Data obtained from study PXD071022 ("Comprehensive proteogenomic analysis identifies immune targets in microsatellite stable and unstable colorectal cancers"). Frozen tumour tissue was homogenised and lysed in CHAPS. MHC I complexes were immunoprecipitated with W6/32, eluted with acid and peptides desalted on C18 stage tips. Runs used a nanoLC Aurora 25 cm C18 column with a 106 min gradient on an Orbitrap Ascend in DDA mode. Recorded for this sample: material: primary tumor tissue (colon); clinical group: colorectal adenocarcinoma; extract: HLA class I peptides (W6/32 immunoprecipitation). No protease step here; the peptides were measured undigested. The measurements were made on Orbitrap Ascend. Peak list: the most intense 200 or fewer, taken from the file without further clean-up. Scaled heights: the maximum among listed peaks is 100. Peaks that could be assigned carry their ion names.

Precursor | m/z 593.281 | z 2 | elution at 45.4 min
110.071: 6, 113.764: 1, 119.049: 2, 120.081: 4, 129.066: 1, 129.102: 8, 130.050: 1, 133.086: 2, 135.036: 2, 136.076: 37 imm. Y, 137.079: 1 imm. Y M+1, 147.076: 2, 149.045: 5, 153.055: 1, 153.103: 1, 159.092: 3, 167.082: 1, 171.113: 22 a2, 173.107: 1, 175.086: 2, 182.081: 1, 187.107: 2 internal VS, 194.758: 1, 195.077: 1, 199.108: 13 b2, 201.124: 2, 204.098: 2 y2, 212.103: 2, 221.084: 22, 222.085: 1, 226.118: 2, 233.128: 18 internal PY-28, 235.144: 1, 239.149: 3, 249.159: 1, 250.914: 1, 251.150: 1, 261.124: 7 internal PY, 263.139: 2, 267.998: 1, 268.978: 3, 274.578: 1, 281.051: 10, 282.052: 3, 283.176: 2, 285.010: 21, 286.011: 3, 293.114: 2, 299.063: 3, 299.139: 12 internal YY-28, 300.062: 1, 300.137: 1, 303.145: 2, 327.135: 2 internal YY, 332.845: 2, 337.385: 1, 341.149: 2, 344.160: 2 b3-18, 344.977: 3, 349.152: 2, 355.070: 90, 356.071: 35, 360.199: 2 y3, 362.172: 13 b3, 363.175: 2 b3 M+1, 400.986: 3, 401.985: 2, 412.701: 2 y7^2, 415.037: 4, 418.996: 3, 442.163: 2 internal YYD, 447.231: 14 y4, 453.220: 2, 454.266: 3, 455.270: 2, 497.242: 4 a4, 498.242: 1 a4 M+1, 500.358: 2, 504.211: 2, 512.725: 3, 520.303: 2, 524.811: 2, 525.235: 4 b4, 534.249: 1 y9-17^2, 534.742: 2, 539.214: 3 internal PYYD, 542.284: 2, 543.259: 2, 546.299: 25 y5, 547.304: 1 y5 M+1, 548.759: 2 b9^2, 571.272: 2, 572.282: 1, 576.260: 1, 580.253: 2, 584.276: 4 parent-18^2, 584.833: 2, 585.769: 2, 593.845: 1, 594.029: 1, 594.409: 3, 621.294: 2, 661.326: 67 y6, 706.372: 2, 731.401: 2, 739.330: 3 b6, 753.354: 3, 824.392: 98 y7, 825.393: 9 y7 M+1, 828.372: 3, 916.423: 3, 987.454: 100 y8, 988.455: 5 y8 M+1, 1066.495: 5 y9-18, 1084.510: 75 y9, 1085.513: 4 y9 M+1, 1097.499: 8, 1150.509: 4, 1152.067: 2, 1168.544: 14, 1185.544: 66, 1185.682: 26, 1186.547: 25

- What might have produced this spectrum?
  TPYYDVSRNA - 99%

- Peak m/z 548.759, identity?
  The peak at m/z 548.759 is b9^2: the first 9 residues (TPYYDVSRN), charge 2+.

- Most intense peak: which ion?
  The m/z 987.454 peak is y8, meaning the last 8 residues (YYDVSRNA), charge 1+.